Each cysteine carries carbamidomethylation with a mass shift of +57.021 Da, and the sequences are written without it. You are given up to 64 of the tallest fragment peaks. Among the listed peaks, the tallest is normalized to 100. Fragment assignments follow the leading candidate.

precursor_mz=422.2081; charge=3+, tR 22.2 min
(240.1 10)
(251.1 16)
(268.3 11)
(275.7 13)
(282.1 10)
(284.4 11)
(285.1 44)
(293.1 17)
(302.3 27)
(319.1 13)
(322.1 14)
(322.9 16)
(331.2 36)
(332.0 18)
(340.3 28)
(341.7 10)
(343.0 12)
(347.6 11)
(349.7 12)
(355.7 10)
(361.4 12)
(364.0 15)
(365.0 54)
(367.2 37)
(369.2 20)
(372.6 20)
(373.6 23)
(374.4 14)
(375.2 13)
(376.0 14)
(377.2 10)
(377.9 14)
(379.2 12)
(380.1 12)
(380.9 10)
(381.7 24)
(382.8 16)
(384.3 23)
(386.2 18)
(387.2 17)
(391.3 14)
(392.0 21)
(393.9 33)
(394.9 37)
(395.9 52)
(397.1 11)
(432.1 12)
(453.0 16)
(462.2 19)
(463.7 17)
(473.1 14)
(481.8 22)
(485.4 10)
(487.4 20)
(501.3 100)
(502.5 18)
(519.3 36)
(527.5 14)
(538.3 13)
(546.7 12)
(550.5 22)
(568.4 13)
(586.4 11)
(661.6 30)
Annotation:
mz,ion
361.4,y3+ +SVR
462.2,y4+ +T
519.3,y5+ +G
340.3,y6++ +C
285.1,b2+ +FH
384.3,b3+ +V
485.4,b4+ +T
586.4,b5+ +T
Leading candidate: FHVTTCGTSVR
How sure: 0.99
Calculated mass: 1263.6030 Da; Share of listed intensity explained: 14%; Backbone bonds with an ion: 7 of 10; Observed mass: 1263.602 Da

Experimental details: Material from Gallus gallus was analysed. Experimental condition: strain: Lohmann Tradition laying hens; material: egg vitelline membrane; time: 28 days storage; treatment: storage at 20 °C. Digestion was done with trypsin. Measurements were performed with LTQ Orbitrap Velos as the instrument. Fragment masses are of low resolution, good to about 0.5 m/z.